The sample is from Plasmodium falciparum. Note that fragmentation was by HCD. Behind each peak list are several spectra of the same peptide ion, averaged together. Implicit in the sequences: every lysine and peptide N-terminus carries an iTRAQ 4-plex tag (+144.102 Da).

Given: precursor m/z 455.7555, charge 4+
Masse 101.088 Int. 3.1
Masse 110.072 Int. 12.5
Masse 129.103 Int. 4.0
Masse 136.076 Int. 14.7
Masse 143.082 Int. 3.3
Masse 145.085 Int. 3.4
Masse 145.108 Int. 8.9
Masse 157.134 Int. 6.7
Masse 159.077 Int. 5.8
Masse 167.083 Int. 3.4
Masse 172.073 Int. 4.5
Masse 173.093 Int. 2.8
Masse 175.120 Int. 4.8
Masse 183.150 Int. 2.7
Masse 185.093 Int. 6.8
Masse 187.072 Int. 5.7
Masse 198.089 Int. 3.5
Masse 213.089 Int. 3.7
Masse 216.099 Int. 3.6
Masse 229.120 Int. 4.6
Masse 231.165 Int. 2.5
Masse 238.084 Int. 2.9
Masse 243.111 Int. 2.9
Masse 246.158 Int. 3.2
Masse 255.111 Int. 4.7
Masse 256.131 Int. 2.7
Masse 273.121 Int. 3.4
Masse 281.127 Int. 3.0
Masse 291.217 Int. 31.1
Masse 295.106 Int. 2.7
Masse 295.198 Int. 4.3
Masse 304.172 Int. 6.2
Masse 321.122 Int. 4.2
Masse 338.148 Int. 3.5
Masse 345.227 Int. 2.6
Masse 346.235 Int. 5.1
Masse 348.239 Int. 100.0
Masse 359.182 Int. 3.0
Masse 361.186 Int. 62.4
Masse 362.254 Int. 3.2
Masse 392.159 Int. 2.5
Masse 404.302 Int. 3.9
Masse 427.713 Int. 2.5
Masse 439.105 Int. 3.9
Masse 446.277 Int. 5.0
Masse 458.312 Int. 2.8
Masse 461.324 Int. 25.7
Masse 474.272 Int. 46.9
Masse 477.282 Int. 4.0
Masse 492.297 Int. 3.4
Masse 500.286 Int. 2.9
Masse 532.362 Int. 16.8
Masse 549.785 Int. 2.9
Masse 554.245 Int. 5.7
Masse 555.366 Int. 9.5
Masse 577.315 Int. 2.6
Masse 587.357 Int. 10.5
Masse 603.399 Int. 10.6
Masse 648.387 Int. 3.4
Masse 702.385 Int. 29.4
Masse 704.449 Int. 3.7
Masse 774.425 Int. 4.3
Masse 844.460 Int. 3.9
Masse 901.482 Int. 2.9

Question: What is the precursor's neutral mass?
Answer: Applying (m/z − 1.00728) × 4 yields 1818.993 Da.

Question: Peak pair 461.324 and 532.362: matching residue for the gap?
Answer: For a gap of 71.038, the match is alanine (A), with residue mass 71.037.

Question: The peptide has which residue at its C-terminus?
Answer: K (lysine).

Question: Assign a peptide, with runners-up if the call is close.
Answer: TDILDAAGNTTAAIGK (near certain, 99%)

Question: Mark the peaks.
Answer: 143.08 = int AA, 145.11 = whole tag, 159.08 = int DA-CO, 172.07 = int GN, 173.09 = int TA, 187.07 = int DA, 198.09 = int NT-H2O, 216.10 = int NT, 229.12 = int DI, 231.17 = y3(2+), 243.11 = int AGN, 246.16 = b1, 255.11 = int GNT-H2O, 273.12 = int GNT, 291.22 = y1, 348.24 = y2, 361.19 = b2, 446.28 = a3, 461.32 = y3, 474.27 = b3, 532.36 = y4, 587.36 = b4, 603.40 = y5, 702.39 = b5, 704.45 = y6, 844.46 = b7, 901.48 = b8

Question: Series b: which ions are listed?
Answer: b1, b2, b3, b4, b5, b7 and b8.

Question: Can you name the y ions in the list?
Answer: y1, y2, y3, y4, y5 and y6.

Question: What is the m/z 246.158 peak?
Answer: At m/z 246.158: b1, corresponding to the first residue (T), charge 1+.